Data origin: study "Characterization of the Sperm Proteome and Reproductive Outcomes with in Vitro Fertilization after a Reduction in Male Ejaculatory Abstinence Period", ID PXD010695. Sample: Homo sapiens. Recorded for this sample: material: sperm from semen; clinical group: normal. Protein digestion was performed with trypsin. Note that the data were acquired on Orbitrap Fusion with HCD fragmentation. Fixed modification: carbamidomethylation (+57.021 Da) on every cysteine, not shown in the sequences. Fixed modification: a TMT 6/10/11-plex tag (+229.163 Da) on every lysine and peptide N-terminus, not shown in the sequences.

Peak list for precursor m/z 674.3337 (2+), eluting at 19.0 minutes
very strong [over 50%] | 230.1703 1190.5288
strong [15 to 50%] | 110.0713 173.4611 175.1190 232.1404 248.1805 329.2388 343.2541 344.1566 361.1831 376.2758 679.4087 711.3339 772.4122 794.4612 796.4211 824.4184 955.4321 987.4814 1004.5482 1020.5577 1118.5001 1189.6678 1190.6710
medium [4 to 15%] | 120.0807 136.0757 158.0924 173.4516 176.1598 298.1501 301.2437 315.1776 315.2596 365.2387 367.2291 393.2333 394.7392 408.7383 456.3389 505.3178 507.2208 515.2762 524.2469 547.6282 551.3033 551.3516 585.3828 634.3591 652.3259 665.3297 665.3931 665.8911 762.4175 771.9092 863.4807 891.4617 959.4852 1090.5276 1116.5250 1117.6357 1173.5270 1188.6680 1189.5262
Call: YGTCIYQ(deam)GR
Match probability: 0.99
Molecular formula: C56[13C]4H91N14[15N]O18S
Theoretical neutral mass: 1346.6492 Da
Mass error: +2.7 ppm
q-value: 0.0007
Precursor neutral mass: 1346.653 Da
Residues the ladder does not order: G2-T3
Fragment annotation: 230.1703: whole tag; 232.1404: y2; 955.4321: y8; 711.3339: b4; 987.4814: b6; 824.4184: b5; 175.1190: y1; 361.1831: y3; 796.4211: a5; 344.1566: y3-NH3; 1116.5250: b7; 393.2333: b1; 136.0757: imm(Y); 665.3297: prec-H2O 2+; 365.2387: a1; 551.3033: b3; 158.0924: y1-NH3; 959.4852: a6; 507.2208: y4-NH3; 524.2469: y4